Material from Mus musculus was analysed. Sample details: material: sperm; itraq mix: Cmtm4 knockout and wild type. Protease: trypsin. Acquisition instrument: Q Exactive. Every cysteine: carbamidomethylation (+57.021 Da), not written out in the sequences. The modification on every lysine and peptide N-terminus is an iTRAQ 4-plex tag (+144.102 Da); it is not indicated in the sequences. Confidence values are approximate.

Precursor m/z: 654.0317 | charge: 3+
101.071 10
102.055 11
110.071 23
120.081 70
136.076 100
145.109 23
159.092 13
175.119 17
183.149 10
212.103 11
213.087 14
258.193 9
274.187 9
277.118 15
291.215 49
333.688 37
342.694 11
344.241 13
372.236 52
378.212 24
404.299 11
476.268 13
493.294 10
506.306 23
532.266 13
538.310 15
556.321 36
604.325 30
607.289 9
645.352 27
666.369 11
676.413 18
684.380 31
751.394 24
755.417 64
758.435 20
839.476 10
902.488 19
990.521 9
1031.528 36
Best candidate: NLCLLYSLYGISQK (high, 98%)
Modified residues: only the fixed ones
Formula: C84[13C]6H146N20[15N]2O24S
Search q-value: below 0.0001
Ions assigned:
136.076 → imm Y
372.236 → b2+
291.215 → y1+
645.352 → b4+
145.109 → intact tag
506.306 → y3+
758.435 → b5+
676.413 → y5+
532.266 → b3+
344.241 → a2+
839.476 → y6+
101.071 → imm Q
990.521 → b7-H2O+
274.187 → y1-NH3+